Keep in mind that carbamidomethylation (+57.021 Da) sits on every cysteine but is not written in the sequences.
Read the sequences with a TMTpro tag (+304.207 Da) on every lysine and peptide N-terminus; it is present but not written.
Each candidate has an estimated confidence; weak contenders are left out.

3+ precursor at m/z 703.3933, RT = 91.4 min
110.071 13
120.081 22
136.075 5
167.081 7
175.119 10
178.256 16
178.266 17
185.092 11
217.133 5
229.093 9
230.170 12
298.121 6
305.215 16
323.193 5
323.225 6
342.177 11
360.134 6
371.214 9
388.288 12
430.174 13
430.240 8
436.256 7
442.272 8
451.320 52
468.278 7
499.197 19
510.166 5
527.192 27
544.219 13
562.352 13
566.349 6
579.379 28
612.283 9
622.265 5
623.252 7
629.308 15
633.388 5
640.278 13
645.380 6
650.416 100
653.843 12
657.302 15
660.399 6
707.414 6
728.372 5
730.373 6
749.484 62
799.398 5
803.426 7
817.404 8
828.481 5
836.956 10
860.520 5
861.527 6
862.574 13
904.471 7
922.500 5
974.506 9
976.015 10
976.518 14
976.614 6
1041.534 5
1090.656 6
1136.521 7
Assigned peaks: y1 at 175.119 | y5 at 645.380 | y5++ at 323.193 | y7++ at 430.240 | y8 at 974.506 | y14++ at 836.956 | b1 at 436.256 | b5 at 922.500 | F immonium at 120.081 | intact tag at 305.215
Candidate: MPFLEVIDVDRNSIR (confidence 0.90)
Mods: only the fixed ones; Chemical formula: C87[13C]7H155N23[15N]2O27S; Calculated mass: 2107.1421 Da; Precursor mass error: +7.6 ppm; Share of listed intensity explained: 12%; Source protein: Leucine-rich repeat-containing protein 10 (Lrrc10, Q8K3W2); Protein's organism: Mus musculus; Neutral mass: 2107.158 Da

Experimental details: The sample was obtained from Mus musculus. Sample conditions: material: heart. The protease used was trypsin. These are HCD spectra acquired on Orbitrap Fusion Lumos.